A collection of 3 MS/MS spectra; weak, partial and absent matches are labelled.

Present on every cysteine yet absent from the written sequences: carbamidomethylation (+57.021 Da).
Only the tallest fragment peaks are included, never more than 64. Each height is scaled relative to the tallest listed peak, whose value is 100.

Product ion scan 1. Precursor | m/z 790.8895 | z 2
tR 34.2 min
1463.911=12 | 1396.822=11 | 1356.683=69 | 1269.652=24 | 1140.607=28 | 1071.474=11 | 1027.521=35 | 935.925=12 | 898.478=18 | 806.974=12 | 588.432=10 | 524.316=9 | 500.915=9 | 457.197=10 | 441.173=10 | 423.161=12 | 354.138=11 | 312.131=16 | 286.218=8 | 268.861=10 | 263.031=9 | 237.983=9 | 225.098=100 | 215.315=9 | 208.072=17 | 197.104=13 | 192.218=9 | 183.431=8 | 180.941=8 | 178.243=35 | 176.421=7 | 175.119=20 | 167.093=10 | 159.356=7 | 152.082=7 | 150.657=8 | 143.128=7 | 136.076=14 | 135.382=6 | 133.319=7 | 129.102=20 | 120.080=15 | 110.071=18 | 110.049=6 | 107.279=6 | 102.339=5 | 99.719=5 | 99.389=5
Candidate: SHSEIEAVNYIYR
Confidence in the match: secure
Runners-up: none
Modified residues: none | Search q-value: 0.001
Peak assignments:
1463.911=12 ? | 1396.822=11 ? | 1356.683=69 y11 | 1269.652=24 y10 | 1140.607=28 y9 | 1071.474=11 ? | 1027.521=35 y8 | 935.925=12 ? | 898.478=18 y7 | 806.974=12 ? | 588.432=10 ? | 524.316=9 ? | 500.915=9 ? | 457.197=10 ? | 441.173=10 b4 | 423.161=12 b4-18 | 354.138=11 ? | 312.131=16 b3 | 286.218=8 ? | 268.861=10 ? | 263.031=9 ? | 237.983=9 ? | 225.098=100 b2 | 215.315=9 ? | 208.072=17 ? | 197.104=13 a2 | 192.218=9 ? | 183.431=8 ? | 180.941=8 ? | 178.243=35 ? | 176.421=7 ? | 175.119=20 y1 | 167.093=10 ? | 159.356=7 ? | 152.082=7 ? | 150.657=8 ? | 143.128=7 ? | 136.076=14 imm Y | 135.382=6 ? | 133.319=7 ? | 129.102=20 ? | 120.080=15 ? | 110.071=18 imm H | 110.049=6 ? | 107.279=6 ? | 102.339=5 ? | 99.719=5 ? | 99.389=5 ?

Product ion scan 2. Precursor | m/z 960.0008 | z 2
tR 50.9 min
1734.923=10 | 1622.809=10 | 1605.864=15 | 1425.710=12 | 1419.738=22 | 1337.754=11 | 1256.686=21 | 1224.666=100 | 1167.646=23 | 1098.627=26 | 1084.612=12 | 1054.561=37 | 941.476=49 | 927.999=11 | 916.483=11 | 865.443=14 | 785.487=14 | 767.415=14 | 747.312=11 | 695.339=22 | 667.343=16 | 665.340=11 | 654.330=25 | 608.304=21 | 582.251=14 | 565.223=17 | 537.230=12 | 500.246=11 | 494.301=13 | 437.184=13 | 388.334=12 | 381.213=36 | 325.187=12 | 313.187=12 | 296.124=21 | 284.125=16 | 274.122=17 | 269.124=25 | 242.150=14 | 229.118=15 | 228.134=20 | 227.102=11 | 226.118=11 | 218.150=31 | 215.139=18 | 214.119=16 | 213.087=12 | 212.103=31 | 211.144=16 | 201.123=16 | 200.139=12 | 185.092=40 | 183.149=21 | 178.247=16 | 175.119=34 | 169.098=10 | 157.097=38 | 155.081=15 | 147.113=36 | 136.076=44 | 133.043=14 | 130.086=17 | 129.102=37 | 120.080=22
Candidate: SPEGPNIGLISSLCLYAK
Confidence in the match: secure
Runners-up: none
Modified residues: only the fixed ones | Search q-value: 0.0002
Peak assignments:
1734.923=10 y16 | 1622.809=10 ? | 1605.864=15 y15 | 1425.710=12 b14 | 1419.738=22 ? | 1337.754=11 y12 | 1256.686=21 ? | 1224.666=100 y11 | 1167.646=23 y10 | 1098.627=26 ? | 1084.612=12 ? | 1054.561=37 y9 | 941.476=49 y8 | 927.999=11 ? | 916.483=11 y17^2 | 865.443=14 b9 | 785.487=14 ? | 767.415=14 y6 | 747.312=11 ? | 695.339=22 b7 | 667.343=16 a7 | 665.340=11 ? | 654.330=25 y5 | 608.304=21 int. PEGPNI | 582.251=14 b6 | 565.223=17 b6-17 | 537.230=12 ? | 500.246=11 ? | 494.301=13 y4 | 437.184=13 int. CLY | 388.334=12 ? | 381.213=36 y3 | 325.187=12 int. PNI | 313.187=12 ? | 296.124=21 b3-18 | 284.125=16 int. PEG | 274.122=17 int. LC | 269.124=25 int. GPN | 242.150=14 ? | 229.118=15 ? | 228.134=20 int. NI | 227.102=11 int. PE | 226.118=11 ? | 218.150=31 y2 | 215.139=18 ? | 214.119=16 ? | 213.087=12 ? | 212.103=31 int. PN | 211.144=16 ? | 201.123=16 y2-17 | 200.139=12 y2-18 | 185.092=40 b2 | 183.149=21 ? | 178.247=16 ? | 175.119=34 ? | 169.098=10 ? | 157.097=38 a2 | 155.081=15 int. GP | 147.113=36 y1 | 136.076=44 imm Y | 133.043=14 imm C(cam) | 130.086=17 y1-17 | 129.102=37 y1-18 | 120.080=22 ?

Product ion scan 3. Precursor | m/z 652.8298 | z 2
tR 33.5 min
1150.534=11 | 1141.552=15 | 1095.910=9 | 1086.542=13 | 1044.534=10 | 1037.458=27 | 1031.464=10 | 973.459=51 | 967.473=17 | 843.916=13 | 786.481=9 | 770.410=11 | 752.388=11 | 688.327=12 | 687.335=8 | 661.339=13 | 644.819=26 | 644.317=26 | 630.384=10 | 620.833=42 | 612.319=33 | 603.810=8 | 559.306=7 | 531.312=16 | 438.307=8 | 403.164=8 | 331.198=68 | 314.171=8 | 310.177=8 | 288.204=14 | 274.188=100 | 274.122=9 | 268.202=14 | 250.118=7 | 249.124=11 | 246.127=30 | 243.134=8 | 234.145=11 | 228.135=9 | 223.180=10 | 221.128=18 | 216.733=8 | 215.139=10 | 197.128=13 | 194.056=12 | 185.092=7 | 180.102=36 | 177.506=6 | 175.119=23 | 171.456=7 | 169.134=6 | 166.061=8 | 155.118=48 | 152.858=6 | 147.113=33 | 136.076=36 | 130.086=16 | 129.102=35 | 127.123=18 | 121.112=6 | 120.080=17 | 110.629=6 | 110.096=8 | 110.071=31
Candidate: (+26)-KLGLDTDM(ox)DVR
Confidence in the match: uncertain
Runners-up: none
Peak assignments:
1150.534=11 y10 | 1141.552=15 ? | 1095.910=9 ? | 1086.542=13 y10-64 | 1044.534=10 ? | 1037.458=27 y9 | 1031.464=10 b9 | 973.459=51 y9-64 | 967.473=17 b9-64 | 843.916=13 ? | 786.481=9 ? | 770.410=11 ? | 752.388=11 b7-17 | 688.327=12 y6-64 | 687.335=8 ? | 661.339=13 ? | 644.819=26 p-17^2 isotope | 644.317=26 p-17^2 | 630.384=10 ? | 620.833=42 p-64^2 | 612.319=33 ? | 603.810=8 ? | 559.306=7 ? | 531.312=16 ? | 438.307=8 b4 | 403.164=8 ? | 331.198=68 ? | 314.171=8 ? | 310.177=8 ? | 288.204=14 ? | 274.188=100 y2 | 274.122=9 ? | 268.202=14 b2 | 250.118=7 ? | 249.124=11 ? | 246.127=30 ? | 243.134=8 ? | 234.145=11 ? | 228.135=9 ? | 223.180=10 ? | 221.128=18 ? | 216.733=8 ? | 215.139=10 ? | 197.128=13 ? | 194.056=12 ? | 185.092=7 ? | 180.102=36 ? | 177.506=6 ? | 175.119=23 y1 | 171.456=7 ? | 169.134=6 ? | 166.061=8 ? | 155.118=48 b1 | 152.858=6 ? | 147.113=33 ? | 136.076=36 ? | 130.086=16 ? | 129.102=35 ? | 127.123=18 a1 | 121.112=6 ? | 120.080=17 ? | 110.629=6 ? | 110.096=8 ? | 110.071=31 ?

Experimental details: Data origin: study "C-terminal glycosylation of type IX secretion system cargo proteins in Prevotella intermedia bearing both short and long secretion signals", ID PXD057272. Sample source (organism): Prevotella intermedia ATCC 25611 = DSM 20706. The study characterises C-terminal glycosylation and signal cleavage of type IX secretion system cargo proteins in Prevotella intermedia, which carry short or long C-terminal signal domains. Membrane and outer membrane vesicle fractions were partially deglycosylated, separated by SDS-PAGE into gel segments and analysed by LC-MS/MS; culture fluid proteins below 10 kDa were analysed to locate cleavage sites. The enzyme used for digestion was trypsin. Spectrometer: Orbitrap Fusion Lumos.